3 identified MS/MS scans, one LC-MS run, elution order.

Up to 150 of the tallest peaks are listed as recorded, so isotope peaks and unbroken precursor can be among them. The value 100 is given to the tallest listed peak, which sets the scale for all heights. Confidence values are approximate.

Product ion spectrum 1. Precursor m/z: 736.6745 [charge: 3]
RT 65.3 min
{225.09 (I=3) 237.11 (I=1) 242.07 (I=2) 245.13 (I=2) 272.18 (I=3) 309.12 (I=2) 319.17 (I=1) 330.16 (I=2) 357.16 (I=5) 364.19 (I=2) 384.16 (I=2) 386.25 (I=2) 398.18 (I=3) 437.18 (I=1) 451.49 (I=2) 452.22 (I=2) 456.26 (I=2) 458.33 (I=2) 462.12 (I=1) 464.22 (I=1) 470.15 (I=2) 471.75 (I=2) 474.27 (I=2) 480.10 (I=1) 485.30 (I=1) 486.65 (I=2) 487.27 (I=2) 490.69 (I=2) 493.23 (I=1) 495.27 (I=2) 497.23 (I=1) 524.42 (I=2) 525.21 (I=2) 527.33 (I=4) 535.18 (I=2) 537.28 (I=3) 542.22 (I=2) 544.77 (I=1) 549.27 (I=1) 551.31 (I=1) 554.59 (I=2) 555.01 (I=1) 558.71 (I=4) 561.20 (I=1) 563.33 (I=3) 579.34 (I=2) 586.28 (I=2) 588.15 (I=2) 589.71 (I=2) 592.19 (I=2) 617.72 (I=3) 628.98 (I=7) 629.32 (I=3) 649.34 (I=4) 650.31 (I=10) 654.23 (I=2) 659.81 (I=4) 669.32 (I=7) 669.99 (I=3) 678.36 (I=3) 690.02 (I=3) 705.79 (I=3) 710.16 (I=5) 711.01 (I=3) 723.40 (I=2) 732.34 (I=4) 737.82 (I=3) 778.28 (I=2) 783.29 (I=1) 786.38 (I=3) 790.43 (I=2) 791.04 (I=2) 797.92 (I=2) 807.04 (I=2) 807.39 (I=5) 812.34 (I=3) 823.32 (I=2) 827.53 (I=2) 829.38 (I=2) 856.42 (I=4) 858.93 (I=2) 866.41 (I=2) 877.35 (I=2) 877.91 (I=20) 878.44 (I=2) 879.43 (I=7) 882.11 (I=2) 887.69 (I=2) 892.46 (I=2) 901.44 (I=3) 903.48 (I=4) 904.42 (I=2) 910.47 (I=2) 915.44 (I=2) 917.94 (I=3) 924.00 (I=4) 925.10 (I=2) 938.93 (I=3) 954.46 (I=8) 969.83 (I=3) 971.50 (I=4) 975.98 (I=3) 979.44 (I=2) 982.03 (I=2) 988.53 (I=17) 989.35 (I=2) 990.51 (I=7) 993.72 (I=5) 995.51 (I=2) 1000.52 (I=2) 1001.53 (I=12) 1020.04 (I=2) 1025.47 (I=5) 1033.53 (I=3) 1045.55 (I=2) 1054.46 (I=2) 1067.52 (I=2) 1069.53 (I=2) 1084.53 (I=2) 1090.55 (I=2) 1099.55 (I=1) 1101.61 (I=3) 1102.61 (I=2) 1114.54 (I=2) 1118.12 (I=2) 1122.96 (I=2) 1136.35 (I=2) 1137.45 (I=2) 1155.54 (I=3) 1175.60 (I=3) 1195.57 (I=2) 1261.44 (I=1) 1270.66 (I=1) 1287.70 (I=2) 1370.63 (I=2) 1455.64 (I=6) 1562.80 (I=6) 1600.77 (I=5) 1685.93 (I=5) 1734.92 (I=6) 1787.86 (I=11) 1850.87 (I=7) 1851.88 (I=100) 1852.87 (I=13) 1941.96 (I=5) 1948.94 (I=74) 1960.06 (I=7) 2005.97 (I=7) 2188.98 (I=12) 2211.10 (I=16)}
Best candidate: DSGPPPSTVSEAEFEDIM[Oxidation]KR, probability 99%
Modifications: oxidation on M18
Elemental formula: C93H146N24O36S
Explained intensity: 41%
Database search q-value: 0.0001
Source protein: Cleavage and polyadenylation specificity factor subunit 7 (CPSF7, Q8N684)
Organism: Homo sapiens
Identified fragments: 242.07: b3-H2O; 563.33: y4; 650.31: y17+++; 669.32: y18+++; 678.36: y5; 807.39: y6; 829.38: y14++; 877.91: y15++; 917.94: y16-NH3++; 954.46: y7; 1054.46: b11; 1090.55: y9-CH4SO; 1370.63: y11; 1851.88: y16; 1852.87: y16 isotope; 1941.96: y18-CH4SO; 1948.94: y17; 2005.97: y18

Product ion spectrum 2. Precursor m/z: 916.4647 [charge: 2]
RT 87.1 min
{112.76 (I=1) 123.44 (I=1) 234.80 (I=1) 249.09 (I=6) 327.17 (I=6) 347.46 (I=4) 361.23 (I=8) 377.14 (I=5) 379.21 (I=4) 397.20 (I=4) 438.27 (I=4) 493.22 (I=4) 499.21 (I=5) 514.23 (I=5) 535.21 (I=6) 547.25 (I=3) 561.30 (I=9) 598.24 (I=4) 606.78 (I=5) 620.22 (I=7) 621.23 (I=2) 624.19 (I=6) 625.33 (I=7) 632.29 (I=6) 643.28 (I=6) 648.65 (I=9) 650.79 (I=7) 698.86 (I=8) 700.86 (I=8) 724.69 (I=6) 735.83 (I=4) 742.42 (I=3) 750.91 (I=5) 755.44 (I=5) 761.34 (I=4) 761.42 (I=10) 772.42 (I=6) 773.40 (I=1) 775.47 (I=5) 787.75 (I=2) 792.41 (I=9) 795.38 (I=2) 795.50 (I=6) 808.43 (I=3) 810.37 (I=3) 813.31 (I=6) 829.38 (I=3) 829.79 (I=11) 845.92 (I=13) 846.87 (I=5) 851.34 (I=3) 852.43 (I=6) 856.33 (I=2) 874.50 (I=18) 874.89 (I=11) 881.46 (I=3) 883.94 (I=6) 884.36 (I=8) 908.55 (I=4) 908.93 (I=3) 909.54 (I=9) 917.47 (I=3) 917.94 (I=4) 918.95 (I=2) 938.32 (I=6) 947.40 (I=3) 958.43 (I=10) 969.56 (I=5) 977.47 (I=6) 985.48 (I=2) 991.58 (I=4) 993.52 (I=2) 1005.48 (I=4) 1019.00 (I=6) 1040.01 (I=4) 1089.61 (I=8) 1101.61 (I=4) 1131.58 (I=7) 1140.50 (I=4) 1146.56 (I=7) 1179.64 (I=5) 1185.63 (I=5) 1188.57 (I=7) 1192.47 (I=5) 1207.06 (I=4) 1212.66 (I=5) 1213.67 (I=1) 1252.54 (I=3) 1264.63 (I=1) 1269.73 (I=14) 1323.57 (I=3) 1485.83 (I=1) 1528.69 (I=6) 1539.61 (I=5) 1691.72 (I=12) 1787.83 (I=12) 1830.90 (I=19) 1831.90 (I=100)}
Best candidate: TM[Oxidation]QGEGPQLLLSEAVSR, probability 90%
Modifications: oxidation on M2
Elemental formula: C76H130N22O28S
Explained intensity: 16%
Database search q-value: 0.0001
Source protein: Large proline-rich protein BAG6 (BAG6, P46379)
Organism: Homo sapiens
Identified fragments: 249.09: b2; 361.23: y3; 377.14: b3; 499.21: b5-CH4SO; 561.30: y5; 761.42: y7; 792.41: y15++; 874.50: y8; 958.43: b9; 969.56: y9-H2O; 1269.73: y12

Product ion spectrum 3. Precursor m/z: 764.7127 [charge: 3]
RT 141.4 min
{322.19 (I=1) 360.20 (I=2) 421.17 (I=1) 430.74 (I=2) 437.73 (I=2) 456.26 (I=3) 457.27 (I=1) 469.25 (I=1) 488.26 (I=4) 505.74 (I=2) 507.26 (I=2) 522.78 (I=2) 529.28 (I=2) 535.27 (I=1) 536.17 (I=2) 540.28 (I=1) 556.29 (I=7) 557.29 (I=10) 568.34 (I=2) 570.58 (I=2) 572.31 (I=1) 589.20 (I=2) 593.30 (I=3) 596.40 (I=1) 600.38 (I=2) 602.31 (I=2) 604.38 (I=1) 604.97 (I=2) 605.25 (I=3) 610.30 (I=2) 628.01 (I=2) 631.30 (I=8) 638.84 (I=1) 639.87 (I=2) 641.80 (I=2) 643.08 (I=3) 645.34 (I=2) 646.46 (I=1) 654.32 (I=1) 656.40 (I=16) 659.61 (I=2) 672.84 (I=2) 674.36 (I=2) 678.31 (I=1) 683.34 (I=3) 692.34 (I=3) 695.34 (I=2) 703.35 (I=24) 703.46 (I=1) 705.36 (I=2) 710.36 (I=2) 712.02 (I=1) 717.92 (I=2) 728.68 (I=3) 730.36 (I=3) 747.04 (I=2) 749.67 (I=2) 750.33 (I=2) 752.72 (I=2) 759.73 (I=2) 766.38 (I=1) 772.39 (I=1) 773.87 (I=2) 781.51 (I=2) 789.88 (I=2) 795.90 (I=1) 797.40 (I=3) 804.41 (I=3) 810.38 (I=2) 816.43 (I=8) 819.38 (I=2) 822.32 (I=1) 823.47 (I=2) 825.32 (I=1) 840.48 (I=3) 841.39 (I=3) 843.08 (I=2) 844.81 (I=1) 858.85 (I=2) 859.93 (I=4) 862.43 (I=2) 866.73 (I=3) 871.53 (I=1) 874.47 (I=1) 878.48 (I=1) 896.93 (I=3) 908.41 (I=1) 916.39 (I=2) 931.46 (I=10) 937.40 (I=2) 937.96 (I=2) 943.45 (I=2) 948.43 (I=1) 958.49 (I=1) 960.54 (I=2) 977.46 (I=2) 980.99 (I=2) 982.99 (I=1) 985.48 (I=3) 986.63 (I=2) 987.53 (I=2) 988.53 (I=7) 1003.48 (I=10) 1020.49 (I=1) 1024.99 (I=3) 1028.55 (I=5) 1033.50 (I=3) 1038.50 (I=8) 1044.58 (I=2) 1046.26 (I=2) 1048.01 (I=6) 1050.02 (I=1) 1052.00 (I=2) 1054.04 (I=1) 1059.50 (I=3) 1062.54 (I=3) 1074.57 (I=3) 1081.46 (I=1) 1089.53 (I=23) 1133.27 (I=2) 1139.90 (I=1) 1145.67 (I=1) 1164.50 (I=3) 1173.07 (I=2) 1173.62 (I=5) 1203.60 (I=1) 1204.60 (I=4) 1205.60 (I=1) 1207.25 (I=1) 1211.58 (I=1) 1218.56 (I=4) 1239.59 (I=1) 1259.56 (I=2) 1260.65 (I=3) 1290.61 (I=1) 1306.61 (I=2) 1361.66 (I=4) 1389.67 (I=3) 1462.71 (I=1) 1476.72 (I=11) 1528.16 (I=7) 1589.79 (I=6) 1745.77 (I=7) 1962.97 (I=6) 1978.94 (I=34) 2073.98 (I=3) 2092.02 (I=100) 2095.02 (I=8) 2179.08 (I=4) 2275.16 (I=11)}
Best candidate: SIIWRPSFSEGTDLFSFFR, probability 99%
Modifications: none
Elemental formula: C109H154N26O29
Explained intensity: 50%
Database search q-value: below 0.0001
Source protein: Alpha-2-macroglobulin-like protein 1 (A2ML1, A8K2U0)
Organism: Homo sapiens
Identified fragments: 322.19: y2; 421.17: int(FSEG); 469.25: y3; 488.26: int(RPSF); 529.28: b9-NH3++; 556.29: y4; 593.30: b10-H2O++; 602.31: b10++; 656.40: b5; 672.84: b12-NH3++; 703.35: y5; 730.36: b13-NH3++; 810.38: y14-NH3++; 816.43: y6; 840.48: b7; 859.93: b15-H2O++; 896.93: y15++; 931.46: y7; 977.46: b17-NH3++; 980.99: y16-H2O++; 987.53: b8; 1059.50: b18++; 1074.57: b9; 1089.53: y9; 1203.60: b10; 1218.56: y10; 1260.65: b11; 1361.66: b12; 1476.72: b13; 1589.79: b14; 1978.94: y16; 2073.98: y17-H2O; 2092.02: y17

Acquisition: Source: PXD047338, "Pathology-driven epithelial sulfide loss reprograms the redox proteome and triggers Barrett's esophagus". The sample is from Homo sapiens. The sample: material: esophageal biopsy. The proteins were cleaved with trypsin. Acquired on timsTOF Pro 2.